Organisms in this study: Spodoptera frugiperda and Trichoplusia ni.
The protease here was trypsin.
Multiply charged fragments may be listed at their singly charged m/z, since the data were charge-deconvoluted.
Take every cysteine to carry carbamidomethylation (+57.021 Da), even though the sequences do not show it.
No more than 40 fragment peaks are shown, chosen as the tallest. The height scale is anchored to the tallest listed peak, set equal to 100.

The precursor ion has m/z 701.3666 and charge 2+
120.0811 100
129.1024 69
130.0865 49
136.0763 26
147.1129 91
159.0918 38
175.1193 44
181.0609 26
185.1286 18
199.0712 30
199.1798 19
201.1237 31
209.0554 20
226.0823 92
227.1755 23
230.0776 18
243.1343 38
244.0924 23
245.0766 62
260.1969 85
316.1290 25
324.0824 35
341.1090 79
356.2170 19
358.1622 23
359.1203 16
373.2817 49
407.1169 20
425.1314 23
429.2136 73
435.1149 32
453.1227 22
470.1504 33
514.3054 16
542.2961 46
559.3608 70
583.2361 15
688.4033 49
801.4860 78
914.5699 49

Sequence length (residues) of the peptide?
11 residues in total.

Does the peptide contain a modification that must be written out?
No, nothing to report.

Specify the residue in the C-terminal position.
Lysine, i.e. K.

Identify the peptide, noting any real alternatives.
{"ENDELLEWLLK": 0.99}

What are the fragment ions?
- 226.0823: b2-H2O+
- 147.1129: y1+
- 260.1969: y2+
- 341.1090: b3-H2O+
- 801.4860: y6+
- 429.2136: int LEW
- 559.3608: y4+
- 129.1024: y1-H2O+
- 245.0766: int DE
- 914.5699: y7+
- 688.4033: y5+
- 130.0865: y1-NH3+
- 373.2817: y3+
- 542.2961: int LLEW
- 243.1343: int EL
- 159.0918: immonium W
- 470.1504: b4-H2O+
- 316.1290: int EW
- 244.0924: b2+
- 227.1755: int LL
- 358.1622: int DEL
- 199.1798: int LL-CO
- 356.2170: int ELL
- 230.0776: int ND
- 359.1203: b3+
- 583.2361: b5-H2O+

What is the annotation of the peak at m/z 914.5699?
The ion y7+ gives the peak at m/z 914.5699; it corresponds to the last 7 residues (LLEWLLK), charge 1+.

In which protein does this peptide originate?
Proteasome-associated protein ECM29 homolog isoform X1 (LOC118282409, A0A9R0DLS0, Spodoptera frugiperda), residues 980 to 990 (other genes whose proteins hold it: 1).

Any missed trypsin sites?
Zero.